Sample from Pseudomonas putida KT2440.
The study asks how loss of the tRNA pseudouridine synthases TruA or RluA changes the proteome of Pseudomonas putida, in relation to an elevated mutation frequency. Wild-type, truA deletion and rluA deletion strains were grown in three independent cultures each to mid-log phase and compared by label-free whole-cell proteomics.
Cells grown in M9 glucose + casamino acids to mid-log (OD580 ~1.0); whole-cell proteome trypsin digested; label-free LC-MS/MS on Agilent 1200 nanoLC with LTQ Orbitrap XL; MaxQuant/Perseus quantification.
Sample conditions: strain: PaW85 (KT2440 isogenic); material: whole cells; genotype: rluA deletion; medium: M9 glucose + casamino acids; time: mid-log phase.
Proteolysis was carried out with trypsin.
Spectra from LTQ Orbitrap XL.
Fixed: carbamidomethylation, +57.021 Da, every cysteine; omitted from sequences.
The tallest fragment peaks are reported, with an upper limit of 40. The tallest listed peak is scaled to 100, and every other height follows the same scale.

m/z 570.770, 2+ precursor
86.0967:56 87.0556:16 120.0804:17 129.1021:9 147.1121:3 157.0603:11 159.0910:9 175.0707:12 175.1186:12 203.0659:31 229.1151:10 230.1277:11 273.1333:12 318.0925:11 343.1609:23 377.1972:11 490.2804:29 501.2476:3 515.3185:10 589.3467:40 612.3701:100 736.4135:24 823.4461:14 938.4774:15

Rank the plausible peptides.
SDDSFVIMAR - 0.99

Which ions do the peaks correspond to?
86.0967 is L/I immonium; 120.0804 is F immonium; 175.0707 is a2; 175.1186 is y1; 203.0659 is b2; 318.0925 is b3; 377.1972 is y3; 490.2804 is y4; 589.3467 is y5; 736.4135 is y6; 823.4461 is y7; 938.4774 is y8

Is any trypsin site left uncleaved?
No, none.